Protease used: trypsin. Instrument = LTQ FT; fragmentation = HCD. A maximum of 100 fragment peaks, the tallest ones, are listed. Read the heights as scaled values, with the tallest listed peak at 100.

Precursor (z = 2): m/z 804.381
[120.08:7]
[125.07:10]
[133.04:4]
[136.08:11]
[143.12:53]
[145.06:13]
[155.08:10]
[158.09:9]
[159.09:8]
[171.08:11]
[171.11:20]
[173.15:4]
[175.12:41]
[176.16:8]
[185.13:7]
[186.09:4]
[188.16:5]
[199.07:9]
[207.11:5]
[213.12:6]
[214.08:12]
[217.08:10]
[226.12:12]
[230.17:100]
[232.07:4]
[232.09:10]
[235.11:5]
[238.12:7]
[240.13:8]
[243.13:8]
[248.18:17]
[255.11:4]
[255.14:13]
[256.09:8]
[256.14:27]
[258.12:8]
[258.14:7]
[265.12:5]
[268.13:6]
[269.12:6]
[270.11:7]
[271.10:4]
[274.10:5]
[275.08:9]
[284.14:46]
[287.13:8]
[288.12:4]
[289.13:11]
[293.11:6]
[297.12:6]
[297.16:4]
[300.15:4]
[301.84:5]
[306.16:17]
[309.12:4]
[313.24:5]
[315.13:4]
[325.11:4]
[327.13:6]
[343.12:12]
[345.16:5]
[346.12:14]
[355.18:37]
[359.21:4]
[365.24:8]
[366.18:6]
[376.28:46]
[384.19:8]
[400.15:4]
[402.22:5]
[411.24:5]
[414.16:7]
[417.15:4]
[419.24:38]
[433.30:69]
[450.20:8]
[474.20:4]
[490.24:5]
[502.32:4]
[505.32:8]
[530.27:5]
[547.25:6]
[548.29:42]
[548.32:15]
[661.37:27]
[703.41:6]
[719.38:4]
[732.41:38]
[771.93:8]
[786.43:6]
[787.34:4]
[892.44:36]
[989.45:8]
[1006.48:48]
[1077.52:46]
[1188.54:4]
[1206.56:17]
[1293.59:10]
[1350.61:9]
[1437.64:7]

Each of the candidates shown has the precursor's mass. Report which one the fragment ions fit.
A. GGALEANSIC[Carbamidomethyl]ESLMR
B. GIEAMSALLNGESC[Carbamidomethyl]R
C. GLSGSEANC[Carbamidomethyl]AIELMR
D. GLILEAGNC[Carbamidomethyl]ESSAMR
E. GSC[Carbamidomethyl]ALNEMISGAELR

C, GLSGSEANC[Carbamidomethyl]AIELMR.

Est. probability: 0.99
Ions assigned:
ion	m/z
y1+ +R	175.12
y2+ +M	306.16
y3+ +L	419.24
y4+ +E	548.29
y5+ +I	661.37
y6+ +A	732.41
y7+ +C[Carbamidomethyl]	892.44
y8+ +N	1006.48
y9+ +A	1077.52
y10+ +E	1206.56
y11+ +S	1293.59
y12+ +G	1350.61
y13+ +S	1437.64
b2+ +GL	171.11
b3+ +S	258.14
y1-NH3+	158.09
y2-NH3+	289.13
y3-NH3+	402.22
y4-H2O+	530.27
y8-NH3+	989.45
y10-H2O+	1188.54
b3-H2O+	240.13
b4-H2O+	297.16
b5-H2O+	384.19
a2+	143.12
int(SGS-H2O)	214.08
int(SGS)	232.09
int(GSE-H2O)	256.09
int(SEA-H2O)	270.11
int(GSE)	274.10
int(SEA)	288.12
int(EAN-H2O)	297.12
int(EAN)	315.13
int(C[Carbamidomethyl]AI)	345.16
int(ANC[Carbamidomethyl])	346.12
int(ANC[Carbamidomethyl]A)	417.15
int(C[Carbamidomethyl]AIE)	474.20
imm. C(cam)	133.04